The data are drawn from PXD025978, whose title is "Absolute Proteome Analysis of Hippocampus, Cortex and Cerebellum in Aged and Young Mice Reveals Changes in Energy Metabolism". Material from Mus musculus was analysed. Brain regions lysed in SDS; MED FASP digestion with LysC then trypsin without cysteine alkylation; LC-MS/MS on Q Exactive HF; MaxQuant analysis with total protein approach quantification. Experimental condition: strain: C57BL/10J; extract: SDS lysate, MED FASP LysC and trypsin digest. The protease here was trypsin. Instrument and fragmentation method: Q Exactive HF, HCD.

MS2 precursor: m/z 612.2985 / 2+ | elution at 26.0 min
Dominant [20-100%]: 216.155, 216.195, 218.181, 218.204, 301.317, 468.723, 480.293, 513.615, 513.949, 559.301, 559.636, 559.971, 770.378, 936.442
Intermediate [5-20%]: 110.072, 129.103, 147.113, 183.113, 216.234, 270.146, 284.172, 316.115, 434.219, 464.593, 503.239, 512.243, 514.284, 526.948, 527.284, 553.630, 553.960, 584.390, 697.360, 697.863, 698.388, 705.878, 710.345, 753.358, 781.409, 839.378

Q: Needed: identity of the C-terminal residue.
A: K, lysine.

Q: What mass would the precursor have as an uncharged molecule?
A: Mass (neutral) 1222.582 Da, computed as (m/z − 1.00728) × 2.

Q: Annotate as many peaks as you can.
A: 468.72 y8^2, 936.44 y8, 480.29 y4, 503.24 y9-H2O^2, 147.11 y1, 110.07 imm(H), 270.15 b3-H2O, 710.35 y6, 839.38 y7, 512.24 y9^2, 284.17 y2, 183.11 b2-H2O, 129.10 y1-H2O

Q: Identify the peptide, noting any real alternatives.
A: LSSPEDDPVHK - 0.99

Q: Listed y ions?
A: y1, y2, y4, y6, y7, y8 and y9.